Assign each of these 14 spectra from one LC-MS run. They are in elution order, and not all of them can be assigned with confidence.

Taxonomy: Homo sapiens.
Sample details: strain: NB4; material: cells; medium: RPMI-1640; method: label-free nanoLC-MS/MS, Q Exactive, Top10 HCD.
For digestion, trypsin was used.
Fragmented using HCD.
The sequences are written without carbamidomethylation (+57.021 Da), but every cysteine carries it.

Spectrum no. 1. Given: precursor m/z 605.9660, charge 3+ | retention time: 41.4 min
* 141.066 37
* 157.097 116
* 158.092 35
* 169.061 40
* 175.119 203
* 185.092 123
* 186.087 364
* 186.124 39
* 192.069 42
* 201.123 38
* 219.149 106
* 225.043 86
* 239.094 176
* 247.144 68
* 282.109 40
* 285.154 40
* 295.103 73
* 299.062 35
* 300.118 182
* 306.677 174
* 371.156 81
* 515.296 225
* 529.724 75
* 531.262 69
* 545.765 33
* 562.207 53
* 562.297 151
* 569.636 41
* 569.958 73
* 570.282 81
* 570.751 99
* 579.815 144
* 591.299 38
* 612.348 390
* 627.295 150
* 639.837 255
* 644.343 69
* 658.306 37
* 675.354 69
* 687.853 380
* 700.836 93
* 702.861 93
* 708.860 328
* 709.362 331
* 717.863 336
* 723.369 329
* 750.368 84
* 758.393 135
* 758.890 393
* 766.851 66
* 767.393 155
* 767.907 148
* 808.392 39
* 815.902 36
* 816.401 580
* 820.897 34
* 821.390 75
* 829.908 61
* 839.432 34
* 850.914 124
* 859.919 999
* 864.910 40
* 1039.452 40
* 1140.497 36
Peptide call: PSDAASEAARPATSTLN[+0.9840]R
Confidence in the match: 99%
Formula: C73H122N24O30
Theoretical neutral mass: 1814.8759 Da
Source protein: Eukaryotic translation initiation factor 4 gamma 1 (EIF4G1, Q04637)
Ion assignments:
* 157.097 = a2
* 158.092 = y1-NH3
* 175.119 = y1
* 185.092 = b2
* 282.109 = b3-H2O
* 300.118 = b3
* 371.156 = b4
* 579.815 = y11^2+
* 644.343 = y12^2+
* 687.853 = y13^2+
* 723.369 = y14^2+
* 758.890 = y15^2+
* 816.401 = y16^2+
* 821.390 = b17^2+
* 850.914 = y17-H2O^2+
* 859.919 = y17^2+

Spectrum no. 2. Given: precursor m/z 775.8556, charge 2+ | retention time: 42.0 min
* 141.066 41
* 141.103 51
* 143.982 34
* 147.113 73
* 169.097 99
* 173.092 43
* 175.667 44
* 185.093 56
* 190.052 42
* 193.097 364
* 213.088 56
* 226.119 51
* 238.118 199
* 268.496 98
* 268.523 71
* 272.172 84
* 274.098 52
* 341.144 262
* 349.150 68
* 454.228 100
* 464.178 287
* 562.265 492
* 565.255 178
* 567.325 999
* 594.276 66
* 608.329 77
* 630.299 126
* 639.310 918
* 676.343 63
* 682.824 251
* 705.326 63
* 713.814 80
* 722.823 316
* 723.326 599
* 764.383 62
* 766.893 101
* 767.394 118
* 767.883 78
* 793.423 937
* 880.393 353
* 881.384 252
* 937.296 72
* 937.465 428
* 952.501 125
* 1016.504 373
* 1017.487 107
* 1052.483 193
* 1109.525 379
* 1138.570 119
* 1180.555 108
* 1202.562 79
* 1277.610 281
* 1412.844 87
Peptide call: GQ[+0.9840]SPAGDGSPEPPTPR
Confidence in the match: 99%
Formula: C64H99N19O26
Theoretical neutral mass: 1549.7009 Da
Source protein: Nucleolar protein 6 (NOL6, Q9H6R4)
Ion assignments:
* 141.103 = PA-CO internal
* 169.097 = PA internal
* 185.093 = SP internal
* 226.119 = PAG internal
* 272.172 = y2
* 274.098 = b3
* 341.144 = PAGD internal
* 567.325 = y5
* 630.299 = y13-H2O^2+
* 639.310 = y13^2+
* 682.824 = y14^2+
* 793.423 = y7
* 937.465 = y9
* 1052.483 = y10
* 1109.525 = y11
* 1180.555 = y12
* 1277.610 = y13

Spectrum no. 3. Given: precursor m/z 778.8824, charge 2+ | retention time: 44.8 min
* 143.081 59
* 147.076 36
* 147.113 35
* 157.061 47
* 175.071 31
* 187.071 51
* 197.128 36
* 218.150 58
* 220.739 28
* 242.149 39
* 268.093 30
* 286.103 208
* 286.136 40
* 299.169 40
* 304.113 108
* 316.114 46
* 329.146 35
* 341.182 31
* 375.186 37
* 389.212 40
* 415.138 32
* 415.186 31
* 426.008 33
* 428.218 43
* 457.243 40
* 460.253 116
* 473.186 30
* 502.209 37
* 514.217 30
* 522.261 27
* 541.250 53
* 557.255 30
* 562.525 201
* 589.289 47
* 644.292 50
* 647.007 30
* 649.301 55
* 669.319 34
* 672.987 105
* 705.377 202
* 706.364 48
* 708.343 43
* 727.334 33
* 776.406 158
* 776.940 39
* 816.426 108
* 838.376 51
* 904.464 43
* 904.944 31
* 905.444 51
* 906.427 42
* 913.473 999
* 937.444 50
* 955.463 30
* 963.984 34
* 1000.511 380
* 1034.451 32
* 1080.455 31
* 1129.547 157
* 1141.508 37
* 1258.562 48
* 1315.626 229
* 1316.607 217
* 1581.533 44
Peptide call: AAVGQ[+0.9840]ESPGGLEAGNAK
Confidence in the match: 99%
Formula: C64H105N19O26
Theoretical neutral mass: 1555.7478 Da
Source protein: Sister chromatid cohesion protein PDS5 homolog A (PDS5A, Q29RF7)
Ion assignments:
* 143.081 = b2
* 147.113 = y1
* 187.071 = GQ[+0.9840] internal
* 218.150 = y2
* 242.149 = b3
* 299.169 = b4
* 316.114 = GQ[+0.9840]E internal
* 389.212 = y4
* 428.218 = b5
* 457.243 = y10^2+
* 460.253 = y5
* 557.255 = b6
* 589.289 = y6
* 644.292 = b7
* 649.301 = y14-H2O^2+
* 816.426 = y9
* 913.473 = y10
* 1000.511 = y11
* 1129.547 = y12
* 1315.626 = y14

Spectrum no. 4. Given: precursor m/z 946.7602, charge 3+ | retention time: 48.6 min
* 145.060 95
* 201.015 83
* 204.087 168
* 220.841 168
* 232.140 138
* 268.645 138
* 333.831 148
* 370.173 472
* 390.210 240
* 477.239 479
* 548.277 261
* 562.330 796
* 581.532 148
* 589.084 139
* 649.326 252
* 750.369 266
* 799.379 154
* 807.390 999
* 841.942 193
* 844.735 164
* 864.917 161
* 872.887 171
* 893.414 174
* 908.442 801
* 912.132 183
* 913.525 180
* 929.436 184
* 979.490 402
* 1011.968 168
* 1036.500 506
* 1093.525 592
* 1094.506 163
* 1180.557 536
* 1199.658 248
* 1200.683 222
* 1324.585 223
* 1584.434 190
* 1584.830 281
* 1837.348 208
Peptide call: SAPSGQN[+0.9840]GVGSLSGQADGSSGGATGTTASGTGR
Confidence in the match: 70%
Could also be: SAPSGQNGVGSLSGQ[+0.9840]ADGSSGGATGTTASGTGR, 10%; SAPSGQ[+0.9840]NGVGSLSGQADGSSGGATGTTASGTGR, 10%
The fragments leave the site open.
Source protein: Forkhead box protein P4 (FOXP4, Q8IVH2)
Ion assignments (best match):
* 145.060 = SG internal
* 232.140 = y2
* 370.173 = PSGQ internal
* 390.210 = y4
* 477.239 = y5
* 548.277 = y6
* 649.326 = y7
* 750.369 = y8
* 807.390 = y9
* 908.442 = y10
* 979.490 = y11
* 1036.500 = y12
* 1093.525 = y13
* 1180.557 = y14
* 1324.585 = y16

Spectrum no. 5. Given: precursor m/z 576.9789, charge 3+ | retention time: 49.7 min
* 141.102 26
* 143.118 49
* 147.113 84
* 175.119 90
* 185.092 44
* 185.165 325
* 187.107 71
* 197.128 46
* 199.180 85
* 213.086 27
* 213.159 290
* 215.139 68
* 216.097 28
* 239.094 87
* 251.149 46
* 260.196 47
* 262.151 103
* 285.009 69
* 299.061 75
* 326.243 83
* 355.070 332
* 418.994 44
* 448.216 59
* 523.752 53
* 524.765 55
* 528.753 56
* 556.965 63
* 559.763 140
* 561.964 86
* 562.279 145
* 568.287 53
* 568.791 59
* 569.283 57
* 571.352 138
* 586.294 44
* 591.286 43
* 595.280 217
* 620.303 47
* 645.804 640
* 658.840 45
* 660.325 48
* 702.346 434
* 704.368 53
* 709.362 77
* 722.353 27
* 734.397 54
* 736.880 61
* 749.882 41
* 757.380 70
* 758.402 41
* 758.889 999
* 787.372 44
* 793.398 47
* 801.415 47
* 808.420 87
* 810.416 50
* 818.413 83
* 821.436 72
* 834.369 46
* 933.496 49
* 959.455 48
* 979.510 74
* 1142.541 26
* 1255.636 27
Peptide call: LVIITAGARQ[+0.9840]QEGESR
Confidence in the match: 55%
Could also be: LVIITAGARQQ[+0.9840]EGESR, 45%
The fragments leave the site open.
Source protein: L-lactate dehydrogenase A chain (LDHA, P00338)
Ion assignments (best match):
* 175.119 = y1
* 185.165 = a2
* 197.128 = IT-H2O internal
* 213.159 = b2
* 215.139 = IT internal
* 216.097 = y4-NH3^2+
* 262.151 = y2
* 326.243 = b3
* 448.216 = y4
* 559.763 = y10^2+
* 595.280 = y11^2+
* 645.804 = y12^2+
* 702.346 = y13^2+
* 734.397 = b14^2+
* 749.882 = y14-H2O^2+
* 758.889 = y14^2+
* 808.420 = y15^2+

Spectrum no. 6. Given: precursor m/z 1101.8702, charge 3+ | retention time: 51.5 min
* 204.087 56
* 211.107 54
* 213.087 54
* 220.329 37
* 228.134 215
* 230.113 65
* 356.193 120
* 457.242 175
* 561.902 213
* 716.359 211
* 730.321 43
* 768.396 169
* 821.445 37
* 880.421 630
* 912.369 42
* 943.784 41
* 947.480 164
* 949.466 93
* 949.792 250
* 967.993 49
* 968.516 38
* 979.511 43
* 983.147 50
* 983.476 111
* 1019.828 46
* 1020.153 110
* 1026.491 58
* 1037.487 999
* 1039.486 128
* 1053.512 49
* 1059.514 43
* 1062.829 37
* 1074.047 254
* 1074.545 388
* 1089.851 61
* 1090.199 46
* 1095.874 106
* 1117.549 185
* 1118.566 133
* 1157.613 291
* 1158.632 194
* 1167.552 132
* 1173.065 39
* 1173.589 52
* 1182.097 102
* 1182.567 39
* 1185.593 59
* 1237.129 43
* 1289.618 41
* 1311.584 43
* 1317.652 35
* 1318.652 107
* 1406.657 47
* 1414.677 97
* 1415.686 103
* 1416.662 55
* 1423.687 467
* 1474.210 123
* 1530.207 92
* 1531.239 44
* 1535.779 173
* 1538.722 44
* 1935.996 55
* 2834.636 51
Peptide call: VQQTPDGSQQSPDGTQLPSGHPLPATSQGTASK via the M+1 peak
Confidence in the match: 90%
Formula: C137H220N42O53
Theoretical neutral mass: 3301.5811 Da
Source protein: 5-aminolevulinate synthase, non-specific, mitochondrial (ALAS1, P13196)
Ion assignments:
* 211.107 = b2-NH3
* 228.134 = b2
* 230.113 = GTA internal
* 356.193 = b3
* 457.242 = b4
* 768.396 = y16^2+
* 947.480 = y10
* 967.993 = y20^2+
* 1074.047 = y22^2+
* 1074.545 = y22^2+ iso1
* 1095.874 = parent-NH3^3+
* 1117.549 = y23^2+
* 1157.613 = y12
* 1173.065 = y24-NH3^2+
* 1317.652 = y27^2+
* 1414.677 = y29-H2O^2+
* 1423.687 = y29^2+
* 1474.210 = y30^2+
* 1535.779 = y16

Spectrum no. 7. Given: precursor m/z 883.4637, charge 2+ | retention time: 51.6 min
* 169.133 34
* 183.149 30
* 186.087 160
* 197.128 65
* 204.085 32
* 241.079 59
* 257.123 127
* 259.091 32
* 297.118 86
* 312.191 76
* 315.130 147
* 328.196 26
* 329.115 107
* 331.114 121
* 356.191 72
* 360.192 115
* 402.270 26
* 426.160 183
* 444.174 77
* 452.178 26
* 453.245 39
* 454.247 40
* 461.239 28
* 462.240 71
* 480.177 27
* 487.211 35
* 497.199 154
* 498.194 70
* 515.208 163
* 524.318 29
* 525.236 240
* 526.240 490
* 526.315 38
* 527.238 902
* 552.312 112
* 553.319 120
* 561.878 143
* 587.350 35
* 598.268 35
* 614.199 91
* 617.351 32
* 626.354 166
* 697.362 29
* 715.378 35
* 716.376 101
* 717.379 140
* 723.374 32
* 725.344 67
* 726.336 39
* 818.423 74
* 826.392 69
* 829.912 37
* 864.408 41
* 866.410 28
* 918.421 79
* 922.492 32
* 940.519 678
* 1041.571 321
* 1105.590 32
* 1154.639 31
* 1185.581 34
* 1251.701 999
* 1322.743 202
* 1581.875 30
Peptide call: EQGQ[+0.9840]APITPQQGQALAK
Confidence in the match: 75%
Could also be: EQ[+0.9840]GQAPITPQQGQALAK, 10%
The fragments leave the site open.
Source protein: Rho-related GTP-binding protein RhoG (RHOG, P84095)
Ion assignments (best match):
* 186.087 = QG internal
* 241.079 = b2-NH3
* 257.123 = QQ internal
* 297.118 = b3-H2O
* 312.191 = PIT internal
* 315.130 = b3
* 402.270 = y4
* 426.160 = b4-H2O
* 444.174 = b4
* 487.211 = a5
* 497.199 = b5-H2O
* 515.208 = b5
* 587.350 = y6
* 617.351 = y12-H2O^2+
* 626.354 = y12^2+
* 725.344 = b7
* 826.392 = b8
* 940.519 = y9
* 1041.571 = y10
* 1154.639 = y11
* 1251.701 = y12
* 1322.743 = y13

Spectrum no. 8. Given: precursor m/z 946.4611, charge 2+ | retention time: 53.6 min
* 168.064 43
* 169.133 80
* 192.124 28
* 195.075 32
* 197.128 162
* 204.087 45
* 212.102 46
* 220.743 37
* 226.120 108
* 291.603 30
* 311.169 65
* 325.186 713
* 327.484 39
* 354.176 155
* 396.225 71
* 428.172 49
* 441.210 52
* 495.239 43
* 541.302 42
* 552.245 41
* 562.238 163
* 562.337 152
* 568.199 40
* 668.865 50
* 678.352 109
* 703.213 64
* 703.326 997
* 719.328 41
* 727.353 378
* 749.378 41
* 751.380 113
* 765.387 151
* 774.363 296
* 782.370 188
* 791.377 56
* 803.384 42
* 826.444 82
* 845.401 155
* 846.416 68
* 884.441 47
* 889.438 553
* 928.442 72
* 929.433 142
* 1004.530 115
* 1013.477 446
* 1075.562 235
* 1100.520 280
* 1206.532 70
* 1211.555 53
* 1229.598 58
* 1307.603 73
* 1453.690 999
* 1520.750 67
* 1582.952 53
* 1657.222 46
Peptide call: [+43.0058]-APVQPQQSPAAAPGGTDEK
Confidence in the match: 99%
Formula: C79H126N24O30
Theoretical neutral mass: 1890.9072 Da
Source protein: 26S proteasome non-ATPase regulatory subunit 2 (PSMD2, Q13200)
Ion assignments:
* 169.133 = PV-CO internal
* 197.128 = PV internal
* 212.102 = b2
* 226.120 = QP internal
* 311.169 = b3
* 325.186 = PVQ internal
* 354.176 = QPQ internal
* 441.210 = PQQS internal
* 678.352 = PVQPQQ internal
* 703.326 = y7
* 727.353 = y15^2+
* 774.363 = y8
* 782.370 = y16-H2O^2+
* 791.377 = y16^2+
* 845.401 = y9
* 889.438 = y18^2+
* 1013.477 = y11
* 1100.520 = y12
* 1211.555 = y13-NH3
* 1453.690 = y15

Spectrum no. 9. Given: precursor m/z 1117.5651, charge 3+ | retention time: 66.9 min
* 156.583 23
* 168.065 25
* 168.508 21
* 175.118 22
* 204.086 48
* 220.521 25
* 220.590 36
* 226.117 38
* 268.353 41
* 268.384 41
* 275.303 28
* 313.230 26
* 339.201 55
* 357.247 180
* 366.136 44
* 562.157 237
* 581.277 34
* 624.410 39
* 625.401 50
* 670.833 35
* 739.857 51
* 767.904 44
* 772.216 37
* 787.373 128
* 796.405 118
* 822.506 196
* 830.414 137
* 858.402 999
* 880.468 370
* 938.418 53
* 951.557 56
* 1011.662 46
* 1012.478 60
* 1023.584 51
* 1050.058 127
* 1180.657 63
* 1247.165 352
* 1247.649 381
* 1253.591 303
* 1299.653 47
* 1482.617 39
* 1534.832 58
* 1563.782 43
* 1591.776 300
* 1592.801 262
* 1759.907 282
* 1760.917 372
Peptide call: RSEGSAQAAPGPGSPQLPAGPQESAAEPTPAVPLK
Confidence in the match: 90%
Formula: C144H232N42O50
Theoretical neutral mass: 3349.6902 Da
Source protein: DNA-binding protein REPIN1 (REPIN1, Q9BWE0)
Ion assignments:
* 226.117 = PQ internal
* 339.201 = PQL internal
* 357.247 = y3
* 624.410 = y6
* 739.857 = b16^2+
* 767.904 = y15^2+
* 787.373 = b8
* 796.405 = b17^2+
* 822.506 = y8
* 830.414 = a9
* 858.402 = b9
* 880.468 = y18^2+
* 938.418 = b10-NH3
* 951.557 = y9
* 1012.478 = b11
* 1180.657 = y12
* 1247.165 = y26^2+
* 1253.591 = b14
* 1534.832 = y15
* 1591.776 = b17
* 1759.907 = b19
* 1760.917 = b19 iso1

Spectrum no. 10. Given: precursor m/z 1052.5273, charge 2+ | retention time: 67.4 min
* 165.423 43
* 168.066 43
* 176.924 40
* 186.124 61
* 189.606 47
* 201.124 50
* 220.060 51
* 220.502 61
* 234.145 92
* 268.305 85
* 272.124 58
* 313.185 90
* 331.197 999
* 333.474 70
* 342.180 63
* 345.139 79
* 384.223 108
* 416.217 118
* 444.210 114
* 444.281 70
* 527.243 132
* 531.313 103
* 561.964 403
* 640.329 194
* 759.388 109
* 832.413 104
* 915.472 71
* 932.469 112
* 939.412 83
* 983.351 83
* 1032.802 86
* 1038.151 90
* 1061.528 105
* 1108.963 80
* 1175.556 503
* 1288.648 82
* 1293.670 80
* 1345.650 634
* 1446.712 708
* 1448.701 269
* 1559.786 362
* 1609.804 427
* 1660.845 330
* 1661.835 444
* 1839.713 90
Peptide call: ATDGVTLTGINQ[+0.9840]TGDQSLPSK
Confidence in the match: 55%
Could also be: ATDGVTLTGIN[+0.9840]QTGDQSLPSK, 25%; ATDGVTLTGINQTGDQ[+0.9840]SLPSK, 15%
The fragments leave the site open.
Source protein: Protein kinase C and casein kinase substrate in neurons protein 2 (PACSIN2, Q9UNF0)
Ion assignments (best match):
* 201.124 = VT internal
* 234.145 = y2
* 272.124 = DGV internal
* 313.185 = y3-H2O
* 331.197 = y3
* 345.139 = b4
* 416.217 = a5
* 444.210 = b5
* 444.281 = y4
* 527.243 = b6-H2O
* 531.313 = y5
* 640.329 = b7-H2O
* 759.388 = b8
* 932.469 = y9
* 1061.528 = y10
* 1175.556 = y11
* 1288.648 = y12
* 1345.650 = y13
* 1446.712 = y14
* 1559.786 = y15
* 1660.845 = y16
* 1661.835 = y16 iso1

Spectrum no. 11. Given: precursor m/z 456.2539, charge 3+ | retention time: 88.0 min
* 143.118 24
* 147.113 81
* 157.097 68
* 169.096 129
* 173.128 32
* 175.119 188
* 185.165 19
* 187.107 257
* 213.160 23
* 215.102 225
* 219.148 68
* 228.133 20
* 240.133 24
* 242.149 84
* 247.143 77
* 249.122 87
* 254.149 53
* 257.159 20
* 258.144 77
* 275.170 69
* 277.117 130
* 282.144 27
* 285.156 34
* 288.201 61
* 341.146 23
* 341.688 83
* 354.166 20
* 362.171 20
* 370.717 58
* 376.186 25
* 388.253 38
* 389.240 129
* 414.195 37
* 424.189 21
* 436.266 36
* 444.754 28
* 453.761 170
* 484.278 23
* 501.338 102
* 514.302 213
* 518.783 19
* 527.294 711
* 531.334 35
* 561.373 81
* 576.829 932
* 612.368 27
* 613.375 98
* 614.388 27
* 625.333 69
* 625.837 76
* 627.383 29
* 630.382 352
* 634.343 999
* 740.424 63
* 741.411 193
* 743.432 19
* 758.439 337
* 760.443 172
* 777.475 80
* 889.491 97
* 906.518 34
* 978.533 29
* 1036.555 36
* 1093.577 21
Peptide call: VDVFEFVSRIR
Confidence in the match: 99%
Formula: C63H99N17O17
Theoretical neutral mass: 1365.7405 Da
Source protein: Receptor-type tyrosine-protein phosphatase epsilon (PTPRE, P23469)
Ion assignments:
* 175.119 = y1
* 187.107 = a2
* 215.102 = b2
* 219.148 = VF-CO internal
* 247.143 = VF internal
* 249.122 = FE-CO internal
* 277.117 = FE internal
* 288.201 = y2
* 362.171 = DVF internal
* 376.186 = VFE internal
* 389.240 = y6^2+
* 424.189 = FEF internal
* 444.754 = y7-H2O^2+
* 453.761 = y7^2+
* 518.783 = y8-NH3^2+
* 527.294 = y8^2+
* 531.334 = y4
* 576.829 = y9^2+
* 613.375 = y5-NH3
* 625.333 = y10-H2O^2+
* 625.837 = y10-H2O^2+ iso1
* 634.343 = y10^2+
* 760.443 = y6-NH3
* 777.475 = y6
* 889.491 = y7-NH3
* 906.518 = y7
* 1036.555 = y8-NH3

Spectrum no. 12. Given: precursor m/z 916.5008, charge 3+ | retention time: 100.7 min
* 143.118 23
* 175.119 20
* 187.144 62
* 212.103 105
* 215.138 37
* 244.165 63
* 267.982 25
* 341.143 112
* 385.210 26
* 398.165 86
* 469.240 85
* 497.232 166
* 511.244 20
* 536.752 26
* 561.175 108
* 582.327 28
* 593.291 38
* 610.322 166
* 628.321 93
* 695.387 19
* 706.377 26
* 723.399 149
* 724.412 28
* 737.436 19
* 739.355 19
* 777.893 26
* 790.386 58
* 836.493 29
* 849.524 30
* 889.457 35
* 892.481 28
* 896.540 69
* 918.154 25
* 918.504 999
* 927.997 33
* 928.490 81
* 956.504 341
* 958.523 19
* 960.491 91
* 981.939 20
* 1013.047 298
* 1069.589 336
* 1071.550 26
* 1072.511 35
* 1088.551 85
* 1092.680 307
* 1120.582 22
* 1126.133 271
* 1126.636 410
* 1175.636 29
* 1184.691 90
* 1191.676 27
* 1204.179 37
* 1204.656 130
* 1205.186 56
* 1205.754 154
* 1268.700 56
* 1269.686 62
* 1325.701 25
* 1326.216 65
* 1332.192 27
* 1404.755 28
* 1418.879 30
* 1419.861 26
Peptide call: PNEGVIIIGATNFPEALDNALIRPGR
Confidence in the match: 90%
Formula: C122H199N35O37
Theoretical neutral mass: 2746.4766 Da
Source protein: ATP-dependent zinc metalloprotease YME1L1 (YME1L1, Q96TA2)
Ion assignments:
* 175.119 = y1
* 212.103 = b2
* 341.143 = b3
* 398.165 = b4
* 469.240 = a5
* 497.232 = b5
* 582.327 = a6
* 593.291 = b6-NH3
* 610.322 = b6
* 706.377 = b7-NH3
* 723.399 = b7
* 836.493 = b8
* 892.481 = y16^2+
* 896.540 = y8
* 927.997 = y17^2+
* 956.504 = y18^2+
* 1013.047 = y19^2+
* 1069.589 = y20^2+
* 1126.133 = y21^2+
* 1126.636 = y21^2+ iso1
* 1204.179 = y23^2+
* 1268.700 = y24^2+
* 1325.701 = y25^2+
* 1404.755 = y13-NH3

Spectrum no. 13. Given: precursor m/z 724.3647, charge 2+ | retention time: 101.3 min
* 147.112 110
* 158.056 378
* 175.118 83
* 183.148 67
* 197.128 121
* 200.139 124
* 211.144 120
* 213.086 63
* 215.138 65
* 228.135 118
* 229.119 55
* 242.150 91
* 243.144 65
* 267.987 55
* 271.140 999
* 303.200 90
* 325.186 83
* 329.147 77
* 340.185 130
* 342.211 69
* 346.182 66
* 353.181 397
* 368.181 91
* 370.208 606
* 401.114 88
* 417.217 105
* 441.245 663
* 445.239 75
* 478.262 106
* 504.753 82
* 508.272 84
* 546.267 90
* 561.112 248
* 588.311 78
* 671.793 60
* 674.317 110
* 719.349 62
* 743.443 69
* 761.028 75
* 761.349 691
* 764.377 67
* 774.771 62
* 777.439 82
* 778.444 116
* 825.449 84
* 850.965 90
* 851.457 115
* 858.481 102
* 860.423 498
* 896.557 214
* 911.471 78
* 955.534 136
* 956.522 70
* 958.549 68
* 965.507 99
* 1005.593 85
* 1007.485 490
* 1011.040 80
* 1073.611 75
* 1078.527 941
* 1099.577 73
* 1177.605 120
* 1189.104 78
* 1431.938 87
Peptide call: [+43.0058]-NLVAFVSQEAGNR
Confidence in the match: 99%
Formula: C61H98N20O21
Theoretical neutral mass: 1446.7215 Da
Source protein: Proteasome assembly chaperone 3 (PSMG3, Q9BT73)
Ion assignments:
* 158.056 = b1
* 175.118 = y1
* 243.144 = a2
* 271.140 = b2
* 329.147 = y6-NH3^2+
* 342.211 = a3
* 346.182 = y3
* 353.181 = b3-NH3
* 370.208 = b3
* 417.217 = y4
* 441.245 = b4
* 546.267 = y5
* 588.311 = b5
* 674.317 = y6
* 761.349 = y7
* 860.423 = y8
* 1007.485 = y9
* 1078.527 = y10
* 1177.605 = y11

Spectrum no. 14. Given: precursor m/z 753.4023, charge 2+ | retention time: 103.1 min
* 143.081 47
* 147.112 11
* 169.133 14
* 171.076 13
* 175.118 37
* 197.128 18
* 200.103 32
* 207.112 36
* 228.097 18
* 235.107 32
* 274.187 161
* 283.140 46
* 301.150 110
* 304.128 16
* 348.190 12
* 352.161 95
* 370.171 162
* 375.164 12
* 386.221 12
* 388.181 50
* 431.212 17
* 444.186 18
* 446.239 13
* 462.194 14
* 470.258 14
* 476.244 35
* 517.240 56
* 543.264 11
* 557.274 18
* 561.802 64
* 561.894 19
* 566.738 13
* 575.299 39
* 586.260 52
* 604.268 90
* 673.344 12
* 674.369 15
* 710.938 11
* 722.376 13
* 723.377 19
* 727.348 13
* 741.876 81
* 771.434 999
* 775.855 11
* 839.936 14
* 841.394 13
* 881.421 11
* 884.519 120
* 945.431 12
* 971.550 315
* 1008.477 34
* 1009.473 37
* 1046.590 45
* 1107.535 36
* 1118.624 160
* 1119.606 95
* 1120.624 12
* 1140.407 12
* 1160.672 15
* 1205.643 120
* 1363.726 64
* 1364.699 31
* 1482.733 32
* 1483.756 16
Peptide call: [+43.0058]-VGTSFSIPVVSDVR
Confidence in the match: 99%
Formula: C66H108N18O22
Theoretical neutral mass: 1504.7886 Da
Source protein: Ribosomal RNA small subunit methyltransferase NEP1 (EMG1, Q92979)
Ion assignments:
* 143.081 = b1
* 169.133 = PV-CO internal
* 175.118 = y1
* 197.128 = PV internal
* 200.103 = b2
* 207.112 = SF-CO internal
* 235.107 = SF internal
* 274.187 = y2
* 283.140 = b3-H2O
* 301.150 = b3
* 348.190 = FSI internal
* 370.171 = b4-H2O
* 386.221 = y7^2+
* 388.181 = b4
* 476.244 = y4
* 517.240 = b5-H2O
* 604.268 = b6-H2O
* 771.434 = y7
* 884.519 = y8
* 971.550 = y9
* 1118.624 = y10
* 1205.643 = y11
* 1363.726 = y13